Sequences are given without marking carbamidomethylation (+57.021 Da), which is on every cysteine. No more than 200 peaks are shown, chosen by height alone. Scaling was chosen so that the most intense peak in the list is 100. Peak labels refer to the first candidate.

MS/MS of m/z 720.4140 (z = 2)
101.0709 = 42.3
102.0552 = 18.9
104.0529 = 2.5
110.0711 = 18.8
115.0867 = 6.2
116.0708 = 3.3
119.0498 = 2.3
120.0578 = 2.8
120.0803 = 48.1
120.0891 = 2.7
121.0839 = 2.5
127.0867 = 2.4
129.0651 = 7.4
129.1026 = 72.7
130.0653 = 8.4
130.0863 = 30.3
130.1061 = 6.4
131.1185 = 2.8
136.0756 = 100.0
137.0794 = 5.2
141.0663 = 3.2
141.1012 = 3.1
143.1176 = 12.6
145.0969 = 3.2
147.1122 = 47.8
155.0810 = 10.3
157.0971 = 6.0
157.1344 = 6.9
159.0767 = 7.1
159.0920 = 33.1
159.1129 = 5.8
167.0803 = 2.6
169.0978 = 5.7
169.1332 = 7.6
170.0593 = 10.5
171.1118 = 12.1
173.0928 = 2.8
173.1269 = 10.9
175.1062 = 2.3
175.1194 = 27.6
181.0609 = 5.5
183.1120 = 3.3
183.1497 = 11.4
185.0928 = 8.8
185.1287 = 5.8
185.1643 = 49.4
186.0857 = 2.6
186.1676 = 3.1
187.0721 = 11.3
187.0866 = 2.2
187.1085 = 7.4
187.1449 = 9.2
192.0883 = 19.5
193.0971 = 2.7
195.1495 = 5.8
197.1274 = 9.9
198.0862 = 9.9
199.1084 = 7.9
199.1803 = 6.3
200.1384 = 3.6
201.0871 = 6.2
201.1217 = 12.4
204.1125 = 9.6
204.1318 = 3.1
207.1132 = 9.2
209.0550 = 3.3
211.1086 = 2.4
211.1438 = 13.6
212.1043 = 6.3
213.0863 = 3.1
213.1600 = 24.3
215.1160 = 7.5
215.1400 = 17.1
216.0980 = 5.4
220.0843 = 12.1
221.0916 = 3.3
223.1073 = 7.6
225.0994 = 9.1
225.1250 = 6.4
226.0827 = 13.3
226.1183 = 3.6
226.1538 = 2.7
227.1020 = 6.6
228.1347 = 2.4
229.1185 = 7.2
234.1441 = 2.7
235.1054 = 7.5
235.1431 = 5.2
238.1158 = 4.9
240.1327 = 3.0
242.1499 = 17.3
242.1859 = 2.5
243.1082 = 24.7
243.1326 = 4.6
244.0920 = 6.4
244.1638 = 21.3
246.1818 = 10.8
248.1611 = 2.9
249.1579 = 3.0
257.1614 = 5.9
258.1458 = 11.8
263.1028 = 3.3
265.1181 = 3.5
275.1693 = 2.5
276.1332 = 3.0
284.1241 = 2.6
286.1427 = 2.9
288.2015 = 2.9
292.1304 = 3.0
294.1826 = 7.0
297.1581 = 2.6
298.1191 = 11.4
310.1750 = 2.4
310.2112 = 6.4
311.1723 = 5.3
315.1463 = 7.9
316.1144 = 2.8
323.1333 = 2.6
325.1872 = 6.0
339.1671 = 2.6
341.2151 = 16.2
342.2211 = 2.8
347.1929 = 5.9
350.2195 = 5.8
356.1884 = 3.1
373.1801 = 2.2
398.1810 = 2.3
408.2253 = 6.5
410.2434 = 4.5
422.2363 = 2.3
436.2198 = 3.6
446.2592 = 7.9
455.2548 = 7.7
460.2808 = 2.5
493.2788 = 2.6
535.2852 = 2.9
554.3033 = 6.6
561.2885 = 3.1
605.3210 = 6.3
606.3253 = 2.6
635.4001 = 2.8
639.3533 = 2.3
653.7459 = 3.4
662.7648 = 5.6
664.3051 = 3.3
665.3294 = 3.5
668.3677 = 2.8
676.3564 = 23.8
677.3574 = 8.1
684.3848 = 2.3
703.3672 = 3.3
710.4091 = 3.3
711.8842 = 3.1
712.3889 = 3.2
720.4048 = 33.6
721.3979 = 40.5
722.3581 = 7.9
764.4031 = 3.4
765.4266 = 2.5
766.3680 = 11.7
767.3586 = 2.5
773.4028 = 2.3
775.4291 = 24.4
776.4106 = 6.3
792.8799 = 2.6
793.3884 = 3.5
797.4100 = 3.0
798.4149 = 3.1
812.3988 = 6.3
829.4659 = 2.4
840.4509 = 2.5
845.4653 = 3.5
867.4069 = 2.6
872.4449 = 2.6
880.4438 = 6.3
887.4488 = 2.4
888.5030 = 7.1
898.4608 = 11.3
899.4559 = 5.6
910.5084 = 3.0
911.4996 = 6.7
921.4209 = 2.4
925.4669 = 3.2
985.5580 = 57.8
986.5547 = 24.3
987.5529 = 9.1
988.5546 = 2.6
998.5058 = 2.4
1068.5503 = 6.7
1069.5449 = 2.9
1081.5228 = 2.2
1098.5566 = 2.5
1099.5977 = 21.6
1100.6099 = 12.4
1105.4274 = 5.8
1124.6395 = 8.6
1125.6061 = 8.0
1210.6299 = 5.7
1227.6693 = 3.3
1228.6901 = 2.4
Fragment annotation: 129.1026 -> y1-H2O, 985.5580 -> y9, 185.1643 -> a2, 147.1122 -> y1, 101.0709 -> immonium Q, 720.4048 -> precursor++, 130.0863 -> y1-NH3, 775.4291 -> y7, 213.1600 -> b2, 986.5547 -> y9 13C, 676.3564 -> y6, 1099.5977 -> y10, 102.0552 -> immonium E, 341.2151 -> b3, 1100.6099 -> y10 13C, 258.1458 -> y2-H2O, 987.5529 -> y9 13C2, 677.3574 -> y6 13C, 446.2592 -> y4, 455.2548 -> b4, 888.5030 -> y8, 130.1061 -> y1-H2O 13C, 310.2112 -> internal PIV, 605.3210 -> y11-H2O++, 325.1872 -> internal NPI, 347.1929 -> y3, 195.1495 -> b2-H2O, 1210.6299 -> y11-NH3, 1227.6693 -> y11, 712.3889 -> precursor-NH3++ 13C, 186.1676 -> a2 13C, 711.8842 -> precursor-NH3++, 535.2852 -> b5-NH3, 342.2211 -> b3 13C, 493.2788 -> y9++, 988.5546 -> y9 13C3
Best candidate: VLQNPIVTEVAEK
P(correct): 99%
Molecular formula: C64H110N16O21
Monoisotopic mass: 1438.8031 Da
Precursor mass error: +7.2 ppm
Intensity explained: 35%
Cleavages seen: 9 of 12
Order not fixed by the main ion series: V1-L2, T8-E9, A11-E12

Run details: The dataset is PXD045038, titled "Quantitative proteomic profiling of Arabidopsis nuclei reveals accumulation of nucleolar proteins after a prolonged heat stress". Source organism: Arabidopsis thaliana. Sample conditions: strain: Col-0; material: seedling nuclei; time: 15-day-old seedlings; medium: MS medium with 1% sucrose; extract: nuclear protein extract. Protease for the digest: trypsin. Measured on Q Exactive Plus.